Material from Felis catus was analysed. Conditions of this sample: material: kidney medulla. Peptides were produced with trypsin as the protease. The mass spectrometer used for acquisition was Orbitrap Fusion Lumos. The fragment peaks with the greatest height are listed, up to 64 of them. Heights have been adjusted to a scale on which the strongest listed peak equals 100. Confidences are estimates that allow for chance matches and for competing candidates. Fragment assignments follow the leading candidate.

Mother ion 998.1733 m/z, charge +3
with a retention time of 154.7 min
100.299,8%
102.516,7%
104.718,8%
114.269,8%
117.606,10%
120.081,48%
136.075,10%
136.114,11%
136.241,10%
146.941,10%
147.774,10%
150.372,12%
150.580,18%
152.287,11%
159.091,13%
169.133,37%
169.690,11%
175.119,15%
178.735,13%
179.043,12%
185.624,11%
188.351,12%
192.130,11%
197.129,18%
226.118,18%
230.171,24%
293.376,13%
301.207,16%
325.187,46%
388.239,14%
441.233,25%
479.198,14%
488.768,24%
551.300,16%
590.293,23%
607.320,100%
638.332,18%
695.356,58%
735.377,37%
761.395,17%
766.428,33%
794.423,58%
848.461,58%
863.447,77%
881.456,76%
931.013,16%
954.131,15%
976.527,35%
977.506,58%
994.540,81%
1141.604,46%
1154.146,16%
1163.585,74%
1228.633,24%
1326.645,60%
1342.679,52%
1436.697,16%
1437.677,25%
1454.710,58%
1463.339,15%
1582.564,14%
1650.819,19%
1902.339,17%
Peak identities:
175.119  y1
607.320  y5
735.377  y6
848.461  y7
977.506  y8
1163.585  y9
1326.645  y10
1454.710  y11
1650.819  y13
301.207  b1
388.239  b2
551.300  b3
638.332  b4
695.356  b5
794.423  b6
881.456  b7
994.540  b8
1141.604  b9
1228.633  b10
1342.679  b11
590.293  y5-NH3
1436.697  y11-H2O
1437.677  y11-NH3
863.447  b7-H2O
976.527  b8-H2O
766.428  a6
169.133  int. PV-CO
197.129  int. PV
226.118  int. QP
325.187  int. PVQ
120.081  immonium F
136.075  immonium Y
159.091  immonium W
230.171  tag ion
Top candidate: [TMT6plex]-ASYSGVSLFSNPVQYWEIQPSTFR (prob. 99%)
Modified residues: a TMT 6/10/11-plex tag on the N-terminus | Formula: C136[13C]4H203N32[15N]O40 | Calculated mass: 2991.4970 Da | Matched intensity: 78% | Cleavages seen: 19 of 23 | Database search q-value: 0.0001 | Protein: Decorin (DCN, A0ABI7XAI6) | Location: 323-346 | Protein's organism: Felis catus